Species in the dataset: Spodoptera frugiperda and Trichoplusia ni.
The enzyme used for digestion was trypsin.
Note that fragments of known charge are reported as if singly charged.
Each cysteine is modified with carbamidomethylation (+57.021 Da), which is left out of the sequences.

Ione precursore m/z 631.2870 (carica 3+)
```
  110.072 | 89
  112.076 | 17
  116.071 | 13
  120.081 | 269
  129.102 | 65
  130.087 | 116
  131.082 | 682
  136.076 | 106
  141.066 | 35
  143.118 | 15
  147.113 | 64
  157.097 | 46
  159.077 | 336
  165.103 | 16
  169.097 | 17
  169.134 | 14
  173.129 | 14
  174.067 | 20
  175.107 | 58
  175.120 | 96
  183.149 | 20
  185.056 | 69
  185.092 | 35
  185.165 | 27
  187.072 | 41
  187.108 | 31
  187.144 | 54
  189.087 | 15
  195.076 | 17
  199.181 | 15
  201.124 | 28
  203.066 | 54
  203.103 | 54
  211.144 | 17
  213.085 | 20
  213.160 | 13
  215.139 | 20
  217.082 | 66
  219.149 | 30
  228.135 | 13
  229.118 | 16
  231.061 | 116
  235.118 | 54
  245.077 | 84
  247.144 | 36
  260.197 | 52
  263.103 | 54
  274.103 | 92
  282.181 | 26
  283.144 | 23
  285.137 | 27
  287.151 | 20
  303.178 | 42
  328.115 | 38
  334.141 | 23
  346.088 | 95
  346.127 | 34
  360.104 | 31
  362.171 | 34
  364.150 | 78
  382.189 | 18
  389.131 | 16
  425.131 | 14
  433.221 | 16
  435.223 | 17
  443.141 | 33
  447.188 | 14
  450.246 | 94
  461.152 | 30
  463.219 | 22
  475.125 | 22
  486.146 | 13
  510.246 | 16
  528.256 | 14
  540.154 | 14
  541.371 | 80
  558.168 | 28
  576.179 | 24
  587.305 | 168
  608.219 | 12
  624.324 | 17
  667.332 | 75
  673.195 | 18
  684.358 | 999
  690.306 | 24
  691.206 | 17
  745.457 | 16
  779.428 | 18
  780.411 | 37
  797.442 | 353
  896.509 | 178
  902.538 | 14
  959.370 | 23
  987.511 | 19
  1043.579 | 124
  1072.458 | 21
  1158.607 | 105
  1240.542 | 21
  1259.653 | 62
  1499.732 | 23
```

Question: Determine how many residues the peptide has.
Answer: It contains 16 residues.

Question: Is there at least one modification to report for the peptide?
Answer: No reportable modification.

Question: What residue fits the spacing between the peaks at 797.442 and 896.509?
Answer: Difference 99.067, in line with valine (V) (residue mass 99.068).

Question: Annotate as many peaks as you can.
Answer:
y5: 684.36
a2: 131.08
y6: 797.44
b2: 159.08
imm(F): 120.08
y7: 896.51
y4: 587.31
y8: 1043.58
int DD: 231.06
y9: 1158.61
y1: 175.12
int DDD: 346.09
y3: 450.25
b3: 274.10
imm(H): 110.07
int DE: 245.08
int TDF: 364.15
y5-NH3: 667.33
int TD: 217.08
y10: 1259.65
int DF: 263.10
int DD-CO: 203.07
int PH: 235.12
y2: 303.18
int AD: 187.07
int DET-H2O: 328.12
y6-NH3: 780.41
int FV: 247.14
b2-H2O: 141.07
int DET: 346.13
int DFV: 362.17
int DDE: 360.10
int DDET: 461.15
int FV-CO: 219.15
int VL-CO: 185.17
int HF: 285.14
int TDFV: 463.22
int LP-CO: 183.15
int PHF: 382.19
int LP: 211.14
b4: 389.13
int PHFQ: 510.25
y3-NH3: 433.22
int TD-CO: 189.09
b5-H2O: 486.15
int VL: 213.16

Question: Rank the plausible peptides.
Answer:
1. SADDDETDFVLPHFQR [very high, 99%]

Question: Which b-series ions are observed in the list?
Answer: b2, b3 and b4.